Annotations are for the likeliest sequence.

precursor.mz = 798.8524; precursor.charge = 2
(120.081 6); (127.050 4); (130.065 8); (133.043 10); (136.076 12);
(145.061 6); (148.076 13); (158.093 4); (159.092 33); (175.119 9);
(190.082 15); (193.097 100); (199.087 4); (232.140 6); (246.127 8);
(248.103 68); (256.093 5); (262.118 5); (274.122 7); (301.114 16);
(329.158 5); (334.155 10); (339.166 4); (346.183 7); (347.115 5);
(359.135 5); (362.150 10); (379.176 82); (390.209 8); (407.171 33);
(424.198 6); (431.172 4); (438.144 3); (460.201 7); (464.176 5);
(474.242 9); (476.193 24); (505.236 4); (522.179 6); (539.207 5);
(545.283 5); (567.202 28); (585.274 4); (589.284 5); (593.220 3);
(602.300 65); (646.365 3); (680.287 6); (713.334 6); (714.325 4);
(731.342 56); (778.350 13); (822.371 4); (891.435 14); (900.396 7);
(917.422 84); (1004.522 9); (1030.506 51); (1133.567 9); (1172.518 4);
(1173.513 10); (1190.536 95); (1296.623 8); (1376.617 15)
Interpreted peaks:
a1: 193.097
y10: 1190.536
y8: 917.422
a2: 379.176
y6: 602.300
y7: 731.342
y9: 1030.506
immonium W: 159.092
b2: 407.171
b3: 567.202
y11: 1376.617
immonium Y: 136.076
immonium C(cam): 133.043
y10-NH3: 1173.513
y1: 175.119
y4: 474.242
internal C(cam)L-CO: 246.127
y8-NH3: 900.396
internal C(cam)L: 274.122
y3: 346.183
internal WC(cam)L: 460.201
y2: 232.140
y7-H2O: 713.334
b4: 680.287
a3: 539.207
internal WC(cam): 347.115
y5: 545.283
y3-NH3: 329.158
y10-H2O: 1172.518
y6-NH3: 585.274
y1-NH3: 158.093
Candidates: {"(cam)-YWC(cam)LWEGAQNGR": 0.85}
Chemical formula: C71H97N21O20S | Calculated monoisotopic mass: 1595.6939 Da | Precursor mass error: -2.3 ppm | Species: Homo sapiens | Neutral mass: 1595.690 Da | Residues the ladder does not order: none

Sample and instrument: Species sampled: Homo sapiens. The sample: material: sputum. The protease used was trypsin. Instrument used: Q Exactive HF.